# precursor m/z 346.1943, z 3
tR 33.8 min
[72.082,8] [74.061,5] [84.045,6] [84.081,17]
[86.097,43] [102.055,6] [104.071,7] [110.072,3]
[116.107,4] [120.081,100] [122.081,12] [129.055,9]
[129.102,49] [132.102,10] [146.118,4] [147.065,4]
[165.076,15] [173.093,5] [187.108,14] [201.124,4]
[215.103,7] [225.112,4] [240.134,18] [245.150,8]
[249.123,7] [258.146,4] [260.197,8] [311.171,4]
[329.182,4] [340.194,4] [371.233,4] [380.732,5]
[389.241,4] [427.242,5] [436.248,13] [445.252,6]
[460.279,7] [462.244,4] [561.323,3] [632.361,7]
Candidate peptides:
- FEKATAEKI 0.99
PTMs: none; Calculated monoisotopic mass: 1035.5601 Da; Error: +1.0 ppm; Bond coverage: 8 of 8; Protein match: Dynein axonemal heavy chain 17 (DNAH17, Q9UFH2); Location: 3300-3308; Protein's organism: Homo sapiens; Measured neutral mass: 1035.561 Da; Residues whose order the peaks leave open: none
Fragment annotation: 132.102: y1, 260.197: y2, 389.241: y3, 460.279: y4, 561.323: y5, 632.361: y6, 380.732: y7²⁺, 445.252: y8²⁺, 371.233: y3-H2O, 436.248: y8-H2O²⁺, 249.123: a2, 340.194: parent-H2O³⁺, 173.093: AT internal, 240.134: EK-H2O internal, 258.146: EK internal, 311.171: EKA-H2O internal, 329.182: EKA internal, 74.061: imm. T, 84.045: imm. E-H2O, 84.081: imm. K-NH3, 86.097: imm. L/I, 102.055: imm. E, 120.081: imm. F

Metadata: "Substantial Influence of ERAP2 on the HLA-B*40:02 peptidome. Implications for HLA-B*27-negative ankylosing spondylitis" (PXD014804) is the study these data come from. Organism: Homo sapiens. Sample details: strain: HMy2.C1R transfected with HLA-B*40:02; material: B lymphoblastoid cells; extract: HLA class I-bound peptides (W6/32 immunoaffinity, acid elution). A protease was not used on the sample before the peptides were measured. Acquisition: HCD on Q Exactive.